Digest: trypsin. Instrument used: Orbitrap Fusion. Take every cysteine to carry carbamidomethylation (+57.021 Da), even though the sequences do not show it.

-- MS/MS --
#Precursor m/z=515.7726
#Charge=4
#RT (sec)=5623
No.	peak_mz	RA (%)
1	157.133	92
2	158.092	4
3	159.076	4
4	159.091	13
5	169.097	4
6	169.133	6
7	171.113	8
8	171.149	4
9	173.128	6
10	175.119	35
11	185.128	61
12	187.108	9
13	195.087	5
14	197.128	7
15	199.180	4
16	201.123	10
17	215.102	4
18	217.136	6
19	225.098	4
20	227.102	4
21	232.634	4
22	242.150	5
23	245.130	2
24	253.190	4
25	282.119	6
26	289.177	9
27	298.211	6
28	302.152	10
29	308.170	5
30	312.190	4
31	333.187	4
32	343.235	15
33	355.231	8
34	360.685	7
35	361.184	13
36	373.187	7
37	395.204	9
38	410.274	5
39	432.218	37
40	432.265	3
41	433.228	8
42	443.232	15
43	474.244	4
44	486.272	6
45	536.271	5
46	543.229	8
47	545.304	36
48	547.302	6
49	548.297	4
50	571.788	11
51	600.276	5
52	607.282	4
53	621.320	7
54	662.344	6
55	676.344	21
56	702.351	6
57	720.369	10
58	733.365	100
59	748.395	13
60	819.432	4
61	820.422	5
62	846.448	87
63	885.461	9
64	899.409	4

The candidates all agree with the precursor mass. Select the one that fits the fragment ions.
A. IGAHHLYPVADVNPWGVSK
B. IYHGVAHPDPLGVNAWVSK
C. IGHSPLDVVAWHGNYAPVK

C, IGHSPLDVVAWHGNYAPVK. Matches among the b and y ions: 2 for A, 0 for B and 13 for C.

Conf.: secure
Annotated peaks:
immonium W: 159.09
b2: 171.11
internal-GHS: 282.12
b3: 308.17
y3: 343.24
b7^2: 360.69
b4: 395.20
y8^2: 443.23
b5-H2O: 474.24
b10-H2O^2: 486.27
y9^2: 536.27
y10^2: 571.79
y11^2: 621.32
y12-NH3^2: 662.34
b13-H2O^2: 676.34
b7-H2O: 702.35
b7: 720.37
b14-H2O^2: 733.37
y7: 748.40
b8: 819.43
y8: 885.46